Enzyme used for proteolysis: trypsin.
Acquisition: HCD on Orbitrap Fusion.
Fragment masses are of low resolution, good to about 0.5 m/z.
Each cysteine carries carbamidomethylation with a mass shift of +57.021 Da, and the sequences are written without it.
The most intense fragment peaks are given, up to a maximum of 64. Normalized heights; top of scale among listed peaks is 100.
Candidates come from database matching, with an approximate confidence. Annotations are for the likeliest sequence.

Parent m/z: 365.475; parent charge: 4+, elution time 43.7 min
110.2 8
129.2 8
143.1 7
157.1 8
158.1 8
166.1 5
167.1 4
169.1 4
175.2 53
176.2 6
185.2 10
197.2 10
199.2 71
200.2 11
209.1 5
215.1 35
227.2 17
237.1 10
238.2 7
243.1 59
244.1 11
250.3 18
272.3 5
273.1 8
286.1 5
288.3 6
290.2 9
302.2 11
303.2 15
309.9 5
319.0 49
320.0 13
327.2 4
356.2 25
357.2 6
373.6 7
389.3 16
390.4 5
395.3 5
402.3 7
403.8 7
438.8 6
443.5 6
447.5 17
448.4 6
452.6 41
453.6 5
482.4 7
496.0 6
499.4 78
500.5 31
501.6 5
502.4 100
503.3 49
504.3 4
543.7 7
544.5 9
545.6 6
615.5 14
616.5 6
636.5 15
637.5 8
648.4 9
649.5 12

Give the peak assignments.
175.2 y1 +R
303.2 y2 +K
402.3 y3 +V
499.4 y4 +P
250.3 y4++
636.5 y5 +H
319.0 y5++
447.5 y8++ +SAV
243.1 b2 +LE
356.2 b3 +L
327.2 b6++ +LPS
157.1 y1-H2O
158.1 y1-NH3
482.4 y4-NH3
215.1 a2
110.2 immonium H
357.2 b3 isotope
500.5 y4 isotope

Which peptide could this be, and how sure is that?
LELLPSAVHPVKR (0.99)